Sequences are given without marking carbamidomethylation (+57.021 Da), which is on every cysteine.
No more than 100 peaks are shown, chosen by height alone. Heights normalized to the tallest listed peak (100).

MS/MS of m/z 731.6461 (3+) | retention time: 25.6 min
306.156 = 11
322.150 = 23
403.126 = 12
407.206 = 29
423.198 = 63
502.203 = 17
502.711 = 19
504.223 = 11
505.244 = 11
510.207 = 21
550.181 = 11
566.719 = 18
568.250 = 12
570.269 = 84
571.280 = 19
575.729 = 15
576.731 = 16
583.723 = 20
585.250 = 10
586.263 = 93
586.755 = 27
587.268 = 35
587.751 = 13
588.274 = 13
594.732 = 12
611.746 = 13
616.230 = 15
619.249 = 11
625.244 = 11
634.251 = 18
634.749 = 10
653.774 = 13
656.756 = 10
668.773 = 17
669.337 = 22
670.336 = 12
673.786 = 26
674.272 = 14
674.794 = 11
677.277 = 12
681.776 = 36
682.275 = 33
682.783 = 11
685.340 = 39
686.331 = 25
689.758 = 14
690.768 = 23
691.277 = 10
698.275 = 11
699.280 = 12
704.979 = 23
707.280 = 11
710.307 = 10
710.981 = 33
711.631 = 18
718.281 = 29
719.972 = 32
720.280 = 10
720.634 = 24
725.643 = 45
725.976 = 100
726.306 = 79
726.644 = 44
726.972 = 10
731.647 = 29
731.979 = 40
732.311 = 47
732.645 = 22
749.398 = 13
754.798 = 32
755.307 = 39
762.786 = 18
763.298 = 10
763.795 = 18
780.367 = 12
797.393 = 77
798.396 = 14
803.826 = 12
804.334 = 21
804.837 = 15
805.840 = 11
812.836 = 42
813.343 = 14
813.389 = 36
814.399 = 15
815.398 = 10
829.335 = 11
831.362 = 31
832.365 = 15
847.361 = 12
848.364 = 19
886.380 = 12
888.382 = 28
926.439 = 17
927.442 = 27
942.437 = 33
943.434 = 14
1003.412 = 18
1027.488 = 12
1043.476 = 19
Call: RAEMDDIGDM(ox)TEQVYTM(ox)R (99%)
Modifications: oxidation on M10 and oxidation on M17
Chemical formula: C87H141N25O35S3
Calculated monoisotopic mass: 2191.9184 Da
Error: -0.9 ppm
Intensity explained: 55%
Bond coverage: 11 of 17
Protein match: Head-to-tail stopper (16, Q9B0A5)
Residues: 62-79
Species: Mycobacterium phage
Order not shown by the fragments: R1-D6, M17-R18
Ion assignments:
m/z 322.150: y2
m/z 407.206: y6^2
m/z 423.198: y3
m/z 502.203: b9^2
m/z 566.719: b10-H2O^2
m/z 568.250: y4-H2O
m/z 575.729: b10^2
m/z 585.250: b5-H2O
m/z 586.263: y4
m/z 586.755: y9-H2O^2
m/z 587.268: y4 iso1
m/z 588.274: y4 iso2
m/z 681.776: y11^2
m/z 682.275: y11^2 iso1
m/z 682.783: y11^2 iso2
m/z 685.340: y5
m/z 690.768: b12^2
m/z 710.307: p-CH4SO^3
m/z 718.281: b6
m/z 725.643: p-H2O^3
m/z 725.976: p-NH3^3
m/z 726.306: p-NH3^3 iso1
m/z 726.644: p-NH3^3 iso2
m/z 726.972: p-NH3^3 iso3
m/z 731.647: p^3
m/z 731.979: p^3 iso1
m/z 732.311: p^3 iso2
m/z 732.645: p^3 iso3
m/z 754.798: b13^2
m/z 755.307: b13^2 iso1
m/z 804.334: b14^2
m/z 804.837: b14^2 iso1
m/z 813.389: y6
m/z 814.399: y6 iso1
m/z 815.398: y6 iso2
m/z 831.362: b7
m/z 832.365: b7 iso1
m/z 888.382: b8
m/z 942.437: y7
m/z 943.434: y7 iso1
m/z 1003.412: b9
m/z 1043.476: y8

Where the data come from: The sample is from Mycobacterium phage Bxb1. The sample: material: purified phage particles; extract: SDS lysate, S-trap tryptic digest. Cleavage enzyme: trypsin. These spectra were measured on timsTOF Pro 2.